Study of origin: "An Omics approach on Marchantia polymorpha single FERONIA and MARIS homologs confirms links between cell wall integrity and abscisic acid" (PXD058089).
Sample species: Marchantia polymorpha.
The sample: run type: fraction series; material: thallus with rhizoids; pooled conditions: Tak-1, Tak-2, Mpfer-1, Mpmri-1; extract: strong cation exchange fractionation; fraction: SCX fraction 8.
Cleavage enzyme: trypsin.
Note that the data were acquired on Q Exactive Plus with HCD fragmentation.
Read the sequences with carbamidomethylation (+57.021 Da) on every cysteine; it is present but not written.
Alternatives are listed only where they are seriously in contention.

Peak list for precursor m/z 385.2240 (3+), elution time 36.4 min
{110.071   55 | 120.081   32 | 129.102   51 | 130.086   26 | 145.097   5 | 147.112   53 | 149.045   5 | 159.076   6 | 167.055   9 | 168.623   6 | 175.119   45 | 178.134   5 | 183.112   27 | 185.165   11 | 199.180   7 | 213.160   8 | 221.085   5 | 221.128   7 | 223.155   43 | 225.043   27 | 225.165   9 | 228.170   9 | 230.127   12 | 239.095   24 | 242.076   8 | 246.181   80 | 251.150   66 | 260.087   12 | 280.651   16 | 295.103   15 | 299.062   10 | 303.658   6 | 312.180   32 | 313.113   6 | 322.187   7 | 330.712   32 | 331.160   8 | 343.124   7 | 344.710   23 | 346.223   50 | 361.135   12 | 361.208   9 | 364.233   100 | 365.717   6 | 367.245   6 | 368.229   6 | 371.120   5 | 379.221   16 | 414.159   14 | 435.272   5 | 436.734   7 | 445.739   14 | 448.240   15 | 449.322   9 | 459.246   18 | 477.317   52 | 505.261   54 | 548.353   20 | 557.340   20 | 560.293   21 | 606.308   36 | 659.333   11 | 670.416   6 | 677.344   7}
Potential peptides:
* HIIIATGSDVK | 99%
Modifications: none
Formula: C51H88N14O16
Calculated monoisotopic mass: 1152.6503 Da
Protein: Dihydrolipoyl dehydrogenase (AXG93_2015s1160, A0A176W2X0)
Protein positions: 191-201
Neutral mass: 1152.650 Da
Order not shown by the fragments: H1-I2
Matched peaks: {"147.11": "y(1)", "246.18": "y(2)", "361.21": "y(3)", "448.24": "y(4)", "505.26": "y(5)", "606.31": "y(6)", "303.66": "y(6)++", "677.34": "y(7)", "251.15": "b(2)", "364.23": "b(3)", "477.32": "b(4)", "548.35": "b(5)", "129.10": "y(1)-H2O", "130.09": "y(1)-NH3", "228.17": "y(2)-H2O", "659.33": "y(7)-H2O", "346.22": "b(3)-H2O", "344.71": "b(7)-H2O++", "445.74": "b(9)-H2O++", "223.16": "a(2)", "449.32": "a(4)", "379.22": "prec-H2O+++", "159.08": "TG internal", "242.08": "GSD-H2O internal", "260.09": "GSD internal", "361.14": "TGSD internal", "110.07": "H immonium"}